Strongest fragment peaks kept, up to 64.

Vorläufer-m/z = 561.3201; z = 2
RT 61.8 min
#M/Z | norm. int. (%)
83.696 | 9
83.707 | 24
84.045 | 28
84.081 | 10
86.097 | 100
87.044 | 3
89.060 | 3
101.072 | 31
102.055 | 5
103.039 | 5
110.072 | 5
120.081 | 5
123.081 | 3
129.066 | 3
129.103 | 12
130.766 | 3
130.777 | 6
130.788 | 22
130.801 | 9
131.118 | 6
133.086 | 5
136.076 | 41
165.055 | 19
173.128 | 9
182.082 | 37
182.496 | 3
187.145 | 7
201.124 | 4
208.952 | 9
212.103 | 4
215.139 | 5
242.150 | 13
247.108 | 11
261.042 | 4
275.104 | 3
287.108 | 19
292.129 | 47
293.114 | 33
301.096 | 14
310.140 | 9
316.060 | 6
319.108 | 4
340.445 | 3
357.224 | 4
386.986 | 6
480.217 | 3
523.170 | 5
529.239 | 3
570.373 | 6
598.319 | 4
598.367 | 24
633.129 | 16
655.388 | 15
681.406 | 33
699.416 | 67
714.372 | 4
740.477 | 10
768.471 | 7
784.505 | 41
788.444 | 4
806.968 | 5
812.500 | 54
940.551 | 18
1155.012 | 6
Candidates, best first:
#1 TVRQLTIQY	99%
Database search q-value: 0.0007
Source protein: Tyrosine-protein phosphatase non-receptor type 7 (PTPN7, P35236)
Observed mass: 1120.626 Da
Labelled peaks: imm(Q-NH3) = 84.045; imm(L/I) = 86.097; imm(Q) = 101.072; imm(Y) = 136.076; a2 = 173.128; y1 = 182.082; int. LT-CO = 187.145; b2 = 201.124; int. LT = 215.139; int. QL = 242.150; y2-H2O = 292.129; y2-NH3 = 293.114; y2 = 310.140; b3 = 357.224; a5 = 570.373; b5 = 598.367; b6-H2O = 681.406; b6 = 699.416; a7 = 784.505; b7 = 812.500; b8 = 940.551

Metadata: The sample under study is from Homo sapiens. The study sought tumor-specific antigens for an anti-leukemia vaccine by deep profiling of MHC class I-presented peptides from primary acute myeloid leukemia samples of 19 patients. Immunopeptidomes were searched against personalized canonical proteomes derived from each patient's RNA sequencing. One patient sample was expanded as a xenograft tumor in immunodeficient mice. Sample conditions: material: leukemic blasts; clinical group: acute myeloid leukemia; extract: MHC class I peptides. Data were acquired on peptides that had not been treated with a protease. The peptides were measured on Q Exactive HF.